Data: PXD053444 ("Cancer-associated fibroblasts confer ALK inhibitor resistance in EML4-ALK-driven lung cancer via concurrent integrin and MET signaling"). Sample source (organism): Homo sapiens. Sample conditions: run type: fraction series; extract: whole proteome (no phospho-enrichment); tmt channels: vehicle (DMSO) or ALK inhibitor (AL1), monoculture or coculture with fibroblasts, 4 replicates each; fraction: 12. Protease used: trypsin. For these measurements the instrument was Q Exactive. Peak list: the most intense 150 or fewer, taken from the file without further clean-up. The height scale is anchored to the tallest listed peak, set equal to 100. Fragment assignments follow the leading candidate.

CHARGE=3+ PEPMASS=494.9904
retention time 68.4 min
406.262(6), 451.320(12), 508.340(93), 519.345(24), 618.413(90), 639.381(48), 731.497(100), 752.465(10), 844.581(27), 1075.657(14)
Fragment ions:
| m/z | ion |
|---|---|
| 451.320 | y1 |
| 508.340 | y2 |
| 639.381 | y3 |
| 752.465 | y4 |
| 406.262 | b1 |
| 519.345 | b2 |
| 618.413 | b3 |
| 731.497 | b4 |
| 844.581 | b5 |
Best hit: [TMTpro]-TLVLLMGK[TMTpro] [99%]
PTMs: a TMTpro tag on the N-terminus and a TMTpro tag on K8
Monoisotopic mass: 1481.9501 Da
Precursor error: -0.5 ppm
Intensity explained: 97%
Organism: Homo sapiens
Neutral mass: 1481.949 Da
Order taken from the database: none